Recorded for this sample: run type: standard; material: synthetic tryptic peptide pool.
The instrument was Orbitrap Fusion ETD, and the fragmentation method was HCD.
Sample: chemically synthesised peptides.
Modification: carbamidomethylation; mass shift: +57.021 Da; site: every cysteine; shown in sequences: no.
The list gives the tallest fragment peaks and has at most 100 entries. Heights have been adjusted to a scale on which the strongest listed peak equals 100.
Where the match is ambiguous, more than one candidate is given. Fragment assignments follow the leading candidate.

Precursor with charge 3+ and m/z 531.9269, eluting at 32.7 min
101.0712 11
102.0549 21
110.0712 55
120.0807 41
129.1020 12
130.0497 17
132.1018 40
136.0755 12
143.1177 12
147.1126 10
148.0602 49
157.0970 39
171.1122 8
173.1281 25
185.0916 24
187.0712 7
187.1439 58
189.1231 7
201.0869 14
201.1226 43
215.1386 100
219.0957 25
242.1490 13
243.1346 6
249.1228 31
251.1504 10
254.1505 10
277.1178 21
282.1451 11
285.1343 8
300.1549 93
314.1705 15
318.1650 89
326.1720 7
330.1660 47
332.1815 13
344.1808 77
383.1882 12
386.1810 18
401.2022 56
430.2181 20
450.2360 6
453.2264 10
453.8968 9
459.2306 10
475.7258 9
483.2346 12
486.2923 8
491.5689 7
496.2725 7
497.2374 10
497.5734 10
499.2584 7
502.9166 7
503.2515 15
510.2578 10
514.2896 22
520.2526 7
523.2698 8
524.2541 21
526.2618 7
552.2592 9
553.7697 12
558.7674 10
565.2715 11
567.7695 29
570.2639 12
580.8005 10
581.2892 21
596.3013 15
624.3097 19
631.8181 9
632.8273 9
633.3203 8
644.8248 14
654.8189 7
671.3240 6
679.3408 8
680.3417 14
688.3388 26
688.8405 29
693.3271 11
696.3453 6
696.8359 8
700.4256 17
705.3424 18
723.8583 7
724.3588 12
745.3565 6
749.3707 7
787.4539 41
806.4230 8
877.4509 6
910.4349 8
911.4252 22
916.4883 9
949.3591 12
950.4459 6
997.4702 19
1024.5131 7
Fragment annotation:
mz,ion
101.0712,immonium Q
102.0549,immonium E
110.0712,immonium H
120.0807,immonium F
130.0497,y1-H2O
148.0602,y1
157.0970,a2
185.0916,b2
201.0869,y2-H2O
219.0957,y2
386.1810,int. TFH
483.2346,int. PTFH
499.2584,int. TFHL
502.9166,y14+++
552.2592,b5-H2O
558.7674,b11-H2O++
567.7695,b11++
570.2639,b5
581.2892,y11++
624.3097,b12++
654.8189,y12++
679.3408,b13-H2O++
688.3388,b13++
688.8405,b13++ 13C
696.8359,y13-NH3++
705.3424,y13++
723.8583,b14++
745.3565,y14-NH3++
911.4252,y9
997.4702,b10
1024.5131,y10
Suggested sequence: SPTFHLGDAAHLQAE (0.99)
Monoisotopic mass: 1592.7583 Da | Intensity explained: 31% | Bond coverage: 11 of 14 | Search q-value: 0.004 | Observed mass: 1592.759 Da | Stretches of unproven order: G7-A10